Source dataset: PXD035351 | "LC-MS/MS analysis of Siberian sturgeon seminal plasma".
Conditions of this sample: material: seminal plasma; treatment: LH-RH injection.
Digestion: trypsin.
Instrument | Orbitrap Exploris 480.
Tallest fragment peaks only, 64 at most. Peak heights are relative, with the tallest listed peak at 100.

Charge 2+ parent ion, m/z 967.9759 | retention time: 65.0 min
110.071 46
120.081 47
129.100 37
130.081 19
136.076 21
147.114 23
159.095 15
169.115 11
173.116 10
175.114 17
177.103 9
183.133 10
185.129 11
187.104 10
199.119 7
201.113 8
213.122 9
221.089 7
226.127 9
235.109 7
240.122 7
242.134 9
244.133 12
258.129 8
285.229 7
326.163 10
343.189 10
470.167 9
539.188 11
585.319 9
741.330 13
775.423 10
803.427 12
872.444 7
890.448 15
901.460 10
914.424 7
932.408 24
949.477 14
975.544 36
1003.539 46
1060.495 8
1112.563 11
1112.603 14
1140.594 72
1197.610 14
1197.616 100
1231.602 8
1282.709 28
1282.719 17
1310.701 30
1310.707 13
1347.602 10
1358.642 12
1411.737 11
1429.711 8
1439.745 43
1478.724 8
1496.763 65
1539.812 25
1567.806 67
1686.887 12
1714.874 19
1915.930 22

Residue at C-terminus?
Residue: aspartate (D).

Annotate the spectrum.
y9 932.408 | y14 1429.711 | b2 343.189 | b6 803.427 | b7 890.448 | b8 1003.539 | b9 1140.594 | b10 1197.616 | b11 1310.701 | b12 1439.745 | b13 1496.763 | b14 1567.806 | b15 1714.874 | b16²⁺ 901.460 | b2-NH3 326.163 | b7-H2O 872.444 | a6 775.423 | a8 975.544 | a9 1112.603 | a11 1282.709 | a14 1539.812 | a15 1686.887 | internal-FS 235.109 | imm. H 110.071 | imm. F 120.081 | imm. Y 136.076 | imm. W 159.095

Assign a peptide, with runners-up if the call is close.
WRYPSLSIHGIEGAFSD, 0.99

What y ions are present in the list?
y9 and y14.

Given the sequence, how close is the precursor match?
Referenced to the computed m/z of 967.9734, the error is +2.6 ppm.